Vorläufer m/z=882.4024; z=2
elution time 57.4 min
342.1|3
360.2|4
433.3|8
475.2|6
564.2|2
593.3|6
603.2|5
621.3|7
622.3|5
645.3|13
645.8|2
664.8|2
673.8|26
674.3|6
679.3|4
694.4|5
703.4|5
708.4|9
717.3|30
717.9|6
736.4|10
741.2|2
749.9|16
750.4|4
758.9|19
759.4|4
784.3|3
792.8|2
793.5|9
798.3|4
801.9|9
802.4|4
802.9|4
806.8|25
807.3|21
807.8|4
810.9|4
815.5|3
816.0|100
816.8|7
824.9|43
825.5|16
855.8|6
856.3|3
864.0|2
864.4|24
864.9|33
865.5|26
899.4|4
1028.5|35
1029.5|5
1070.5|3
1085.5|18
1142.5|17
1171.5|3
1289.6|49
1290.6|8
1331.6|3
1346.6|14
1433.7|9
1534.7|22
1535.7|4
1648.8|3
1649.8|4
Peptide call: [TMTpro]-QC[Carbamidomethyl]TGNYGGFGSTNP
Certainty: 99%
Mods: a TMTpro tag on the N-terminus and carbamidomethylation on C2
Theoretical neutral mass: 1762.7905 Da
Error: -0.2 ppm
Matched intensity: 36%
Bond coverage: 12 of 13
Protein: Lysozyme (KY5_5424c, A0A291QFQ6)
Protein positions: 211-224
Measured neutral mass: 1762.790 Da
Cleavage: one end was not made by the enzyme
Residues the ladder does not order: G4-N5
Explained peaks: 433.3 -> b1, 475.2 -> y5, 593.3 -> b2, 622.3 -> y6, 679.3 -> y7, 694.4 -> b3, 736.4 -> y8, 865.5 -> b5, 899.4 -> y9, 1028.5 -> b6, 1029.5 -> b6 isotope, 1070.5 -> y11, 1085.5 -> b7, 1142.5 -> b8, 1171.5 -> y12, 1289.6 -> b9, 1290.6 -> b9 isotope, 1331.6 -> y13, 1346.6 -> b10, 1433.7 -> b11, 1534.7 -> b12, 1535.7 -> b12 isotope, 1648.8 -> b13, 1649.8 -> b13 isotope

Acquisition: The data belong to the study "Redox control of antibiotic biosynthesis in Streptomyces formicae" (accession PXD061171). The sample originates from Streptomyces formicae. The sample: material: whole-cell biomass; medium: SFM agar; time: 5 days growth. Digest: trypsin. Mass spectrometer Orbitrap Eclipse, fragmentation CID. Fragment m/z values are accurate only to about 0.5.